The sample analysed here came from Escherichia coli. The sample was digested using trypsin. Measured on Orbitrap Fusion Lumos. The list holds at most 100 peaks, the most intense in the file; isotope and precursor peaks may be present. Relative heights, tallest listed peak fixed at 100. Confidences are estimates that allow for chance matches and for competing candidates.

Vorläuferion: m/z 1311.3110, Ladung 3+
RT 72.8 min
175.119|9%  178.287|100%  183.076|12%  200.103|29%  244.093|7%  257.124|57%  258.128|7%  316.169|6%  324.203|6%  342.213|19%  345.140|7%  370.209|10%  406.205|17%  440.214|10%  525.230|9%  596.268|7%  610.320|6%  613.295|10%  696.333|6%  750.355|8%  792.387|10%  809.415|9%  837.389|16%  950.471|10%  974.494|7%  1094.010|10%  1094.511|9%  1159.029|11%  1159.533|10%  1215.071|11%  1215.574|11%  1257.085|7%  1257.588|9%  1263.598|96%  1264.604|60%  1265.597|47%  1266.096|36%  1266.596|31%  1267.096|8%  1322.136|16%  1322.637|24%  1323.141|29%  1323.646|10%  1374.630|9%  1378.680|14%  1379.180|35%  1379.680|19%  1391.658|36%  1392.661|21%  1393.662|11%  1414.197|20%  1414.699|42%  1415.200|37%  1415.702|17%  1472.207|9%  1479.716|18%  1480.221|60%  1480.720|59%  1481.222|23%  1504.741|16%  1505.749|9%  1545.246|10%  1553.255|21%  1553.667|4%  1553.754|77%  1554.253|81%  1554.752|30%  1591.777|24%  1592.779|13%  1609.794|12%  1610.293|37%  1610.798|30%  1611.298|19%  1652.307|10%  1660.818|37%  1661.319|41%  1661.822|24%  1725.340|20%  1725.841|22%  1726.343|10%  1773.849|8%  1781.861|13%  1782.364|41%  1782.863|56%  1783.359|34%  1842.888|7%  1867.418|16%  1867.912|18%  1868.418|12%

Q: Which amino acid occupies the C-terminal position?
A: Arginine, written R.

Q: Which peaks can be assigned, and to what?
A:
ion	m/z
y1+	175.119
b2-NH3+	183.076
b2+	200.103
internal NE	244.093
b3+	257.124
b3+ 13C	258.128
internal MAL	316.169
a4+	342.213
internal NET	345.140
b4+	370.209
y4+	406.205
b6-NH3+	596.268
b6+	613.295
y13++	696.333
y7+	750.355
b8-H2O+	809.415
y8+	837.389
y9+	950.471
b9+	974.494
y20++	1094.010
y20++ 13C	1094.511
y22++	1215.071
y22++ 13C	1215.574
y23-NH3++	1257.085
y23-NH3++ 13C	1257.588
y12+	1263.598
y12+ 13C	1264.604
y12+ 13C2	1265.597
y12+ 13C3	1266.596
y24++	1322.136
y24++ 13C	1322.637
y24++ 13C2	1323.141
y24++ 13C3	1323.646
y13-NH3+	1374.630
y25++	1378.680
y25++ 13C	1379.180
y25++ 13C2	1379.680
y13+	1391.658
y13+ 13C	1392.661
y13+ 13C2	1393.662
y26++	1414.197
y26++ 13C	1414.699
y26++ 13C2	1415.200
y26++ 13C3	1415.702
y27++	1479.716
y27++ 13C	1480.221
y27++ 13C2	1480.720
y27++ 13C3	1481.222
y14+	1504.741
y14+ 13C	1505.749
y28++	1553.255
y15+	1591.777
y15+ 13C	1592.779
y29++	1609.794
y29++ 13C	1610.293
y29++ 13C2	1610.798
y29++ 13C3	1611.298
y32++	1781.861
y32++ 13C	1782.364
y32++ 13C2	1782.863
y32++ 13C3	1783.359
y17+	1842.888

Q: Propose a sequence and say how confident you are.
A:
* AQGINETLFMALITLESQENHSIQPSELSC[+57.0215]ALGSSR (confident, 99%)

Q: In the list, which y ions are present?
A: y1, y4, y7, y8, y9, y12, y13, y14, y15, y17, y20, y22, y24, y25, y26, y27, y28, y29 and y32.

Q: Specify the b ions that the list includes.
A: b2, b3, b4, b6 and b9.

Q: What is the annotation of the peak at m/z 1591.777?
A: Peak m/z 1591.777 -> y15+: the last 15 residues (SIQPSELSCALGSSR), charge 1+.

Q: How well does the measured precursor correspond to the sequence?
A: The expected m/z is 1311.3103, making the error +0.5 ppm.